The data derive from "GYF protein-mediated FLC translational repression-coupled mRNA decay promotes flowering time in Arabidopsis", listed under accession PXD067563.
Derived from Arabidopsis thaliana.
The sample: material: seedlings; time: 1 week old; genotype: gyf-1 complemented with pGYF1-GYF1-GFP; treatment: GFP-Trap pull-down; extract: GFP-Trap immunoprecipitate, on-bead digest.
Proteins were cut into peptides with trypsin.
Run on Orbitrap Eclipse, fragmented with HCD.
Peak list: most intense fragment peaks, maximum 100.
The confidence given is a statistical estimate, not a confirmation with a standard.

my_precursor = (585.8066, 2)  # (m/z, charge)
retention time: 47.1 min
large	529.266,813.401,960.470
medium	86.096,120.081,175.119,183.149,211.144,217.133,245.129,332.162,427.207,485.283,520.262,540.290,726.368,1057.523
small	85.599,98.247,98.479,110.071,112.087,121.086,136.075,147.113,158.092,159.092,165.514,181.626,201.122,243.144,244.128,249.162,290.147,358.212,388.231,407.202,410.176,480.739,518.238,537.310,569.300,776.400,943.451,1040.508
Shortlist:
  IPFSWIHDR (0.99)
Mods: none
Error: +0.4 ppm
Backbone bonds with an ion: 8 of 8
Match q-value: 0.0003
Neutral mass: 1169.599 Da
Order not shown by the fragments: none
Peak assignments: 175.12: y1, 290.15: y2, 427.21: y3, 540.29: y4, 726.37: y5, 813.40: y6, 407.20: y6++, 960.47: y7, 480.74: y7++, 1057.52: y8, 529.27: y8++, 211.14: b2, 358.21: b3, 158.09: y1-NH3, 410.18: y3-NH3, 943.45: y7-NH3, 520.26: y8-H2O++, 183.15: a2, 217.13: internal PF-CO, 245.13: internal PF, 332.16: internal PFS, 518.24: internal PFSW, 86.10: imm L/I, 110.07: imm H, 112.09: imm R-NH3, 120.08: imm F, 159.09: imm W, 121.09: imm F isotope